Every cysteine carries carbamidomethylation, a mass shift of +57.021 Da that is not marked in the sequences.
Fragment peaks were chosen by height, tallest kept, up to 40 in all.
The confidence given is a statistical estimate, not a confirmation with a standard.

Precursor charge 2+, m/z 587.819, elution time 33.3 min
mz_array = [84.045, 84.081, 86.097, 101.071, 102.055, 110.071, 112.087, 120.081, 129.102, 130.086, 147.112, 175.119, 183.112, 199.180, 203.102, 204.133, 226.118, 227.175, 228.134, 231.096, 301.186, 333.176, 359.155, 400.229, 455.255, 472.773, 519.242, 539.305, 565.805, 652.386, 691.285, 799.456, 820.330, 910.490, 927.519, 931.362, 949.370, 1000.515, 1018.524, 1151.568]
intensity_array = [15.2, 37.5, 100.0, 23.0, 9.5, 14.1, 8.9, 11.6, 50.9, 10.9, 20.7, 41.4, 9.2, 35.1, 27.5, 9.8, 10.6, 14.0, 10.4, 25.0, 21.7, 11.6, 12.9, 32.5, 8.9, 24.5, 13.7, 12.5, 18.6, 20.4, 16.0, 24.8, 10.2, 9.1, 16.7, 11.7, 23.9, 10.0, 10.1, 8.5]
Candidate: TEQFLRPQR
ID confidence: almost certain, 98%
PTMs: none
Calculated monoisotopic mass: 1173.6255 Da
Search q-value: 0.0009
Precursor neutral mass: 1173.623 Da
Order taken from the database: T1-E2, F4-R6, P7-Q8
What each peak is:
84.045: E-H2O immonium
86.097: L/I immonium
101.071: Q immonium
102.055: E immonium
112.087: R-NH3 immonium
120.081: F immonium
175.119: y1
203.102: a2
226.118: internal PQ
231.096: b2
359.155: b3
400.229: y3
472.773: y7^2
539.305: y4-NH3
652.386: y5-NH3
799.456: y6-NH3
927.519: y7-NH3
1000.515: b8

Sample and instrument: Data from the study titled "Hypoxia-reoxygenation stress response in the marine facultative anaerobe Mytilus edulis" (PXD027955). organism=Mytilus edulis. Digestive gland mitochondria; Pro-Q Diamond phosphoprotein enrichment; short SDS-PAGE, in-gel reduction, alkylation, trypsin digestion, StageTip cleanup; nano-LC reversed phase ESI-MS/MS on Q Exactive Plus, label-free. Sample conditions: material: digestive gland mitochondria; extract: phosphoprotein enrichment; treatment: normoxic control. The digest was prepared with trypsin.